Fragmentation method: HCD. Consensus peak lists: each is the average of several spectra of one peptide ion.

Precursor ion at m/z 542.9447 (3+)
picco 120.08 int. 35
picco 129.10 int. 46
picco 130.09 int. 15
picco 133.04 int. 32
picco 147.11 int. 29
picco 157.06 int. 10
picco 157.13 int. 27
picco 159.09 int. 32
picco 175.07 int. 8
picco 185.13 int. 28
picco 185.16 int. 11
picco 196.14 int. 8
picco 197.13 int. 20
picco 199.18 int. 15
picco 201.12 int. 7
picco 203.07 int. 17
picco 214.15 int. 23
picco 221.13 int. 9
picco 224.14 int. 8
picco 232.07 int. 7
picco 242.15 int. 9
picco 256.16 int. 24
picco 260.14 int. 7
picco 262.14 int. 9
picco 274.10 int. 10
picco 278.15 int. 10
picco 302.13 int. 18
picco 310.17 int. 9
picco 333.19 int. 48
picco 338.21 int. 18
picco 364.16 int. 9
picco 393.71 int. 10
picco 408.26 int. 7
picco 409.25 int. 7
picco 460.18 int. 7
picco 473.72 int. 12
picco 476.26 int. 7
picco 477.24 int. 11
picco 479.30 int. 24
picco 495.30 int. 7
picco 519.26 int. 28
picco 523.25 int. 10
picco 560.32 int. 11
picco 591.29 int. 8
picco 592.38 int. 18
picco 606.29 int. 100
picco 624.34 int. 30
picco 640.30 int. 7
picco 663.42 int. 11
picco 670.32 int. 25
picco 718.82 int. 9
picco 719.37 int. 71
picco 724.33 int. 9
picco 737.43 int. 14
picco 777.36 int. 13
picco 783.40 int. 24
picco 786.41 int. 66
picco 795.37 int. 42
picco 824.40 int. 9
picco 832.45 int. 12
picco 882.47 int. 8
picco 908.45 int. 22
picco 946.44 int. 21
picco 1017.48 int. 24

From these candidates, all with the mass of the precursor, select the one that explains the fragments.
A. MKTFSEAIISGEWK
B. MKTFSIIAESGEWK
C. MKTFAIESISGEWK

A, MKTFSEAIISGEWK. b and y ions matched to peaks: 10 for A, 5 for B and 7 for C.

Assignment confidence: 99%
Assignments: 120.08 (imm. F); 129.10 (y1-H2O); 130.09 (y1-NH3); 147.11 (y1); 159.09 (imm. W); 260.14 (b2); 274.10 (internal SGE); 333.19 (y2); 460.18 (internal SGEW); 519.26 (y4); 606.29 (y5); 719.37 (y6); 724.33 (b6); 777.36 (b7-H2O); 795.37 (b7); 832.45 (y7); 908.45 (b8)